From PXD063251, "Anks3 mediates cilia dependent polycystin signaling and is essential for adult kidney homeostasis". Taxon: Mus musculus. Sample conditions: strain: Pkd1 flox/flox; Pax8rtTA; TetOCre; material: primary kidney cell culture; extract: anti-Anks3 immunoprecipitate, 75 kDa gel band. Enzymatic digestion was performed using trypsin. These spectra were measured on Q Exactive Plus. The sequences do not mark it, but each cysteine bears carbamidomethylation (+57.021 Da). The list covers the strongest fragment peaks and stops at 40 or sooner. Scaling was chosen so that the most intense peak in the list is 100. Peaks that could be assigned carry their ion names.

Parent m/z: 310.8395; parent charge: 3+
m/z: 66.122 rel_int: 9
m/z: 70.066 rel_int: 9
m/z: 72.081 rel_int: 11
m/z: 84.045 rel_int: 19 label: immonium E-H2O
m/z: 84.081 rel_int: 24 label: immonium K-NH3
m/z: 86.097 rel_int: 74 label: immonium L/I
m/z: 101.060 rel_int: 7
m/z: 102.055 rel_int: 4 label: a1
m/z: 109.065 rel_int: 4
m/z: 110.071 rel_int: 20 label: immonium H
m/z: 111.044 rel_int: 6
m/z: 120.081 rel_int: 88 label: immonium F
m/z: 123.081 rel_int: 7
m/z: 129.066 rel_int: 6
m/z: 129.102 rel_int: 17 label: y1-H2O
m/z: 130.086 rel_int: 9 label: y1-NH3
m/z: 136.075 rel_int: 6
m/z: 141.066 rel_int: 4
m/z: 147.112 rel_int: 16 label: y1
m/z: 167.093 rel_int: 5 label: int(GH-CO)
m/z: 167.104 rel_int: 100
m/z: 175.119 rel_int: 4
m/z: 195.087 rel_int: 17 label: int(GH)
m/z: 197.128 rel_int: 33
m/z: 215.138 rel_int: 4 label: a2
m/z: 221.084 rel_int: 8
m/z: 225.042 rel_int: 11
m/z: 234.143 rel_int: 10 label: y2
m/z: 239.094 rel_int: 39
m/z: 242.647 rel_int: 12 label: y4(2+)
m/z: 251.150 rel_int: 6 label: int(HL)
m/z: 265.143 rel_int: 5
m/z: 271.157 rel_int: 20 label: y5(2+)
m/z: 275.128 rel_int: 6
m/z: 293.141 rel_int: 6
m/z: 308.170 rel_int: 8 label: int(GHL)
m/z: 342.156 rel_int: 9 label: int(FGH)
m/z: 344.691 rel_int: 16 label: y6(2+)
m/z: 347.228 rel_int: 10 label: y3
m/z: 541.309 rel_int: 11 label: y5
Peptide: ELFGHLSK
Match probability: 99%
PTMs: none
Formula: C43H67N11O12
Explained intensity: 59%
Bond coverage: 6 of 7
Protein: Inhibitor of nuclear factor kappa-B kinase subunit alpha (Chuk, Q60680)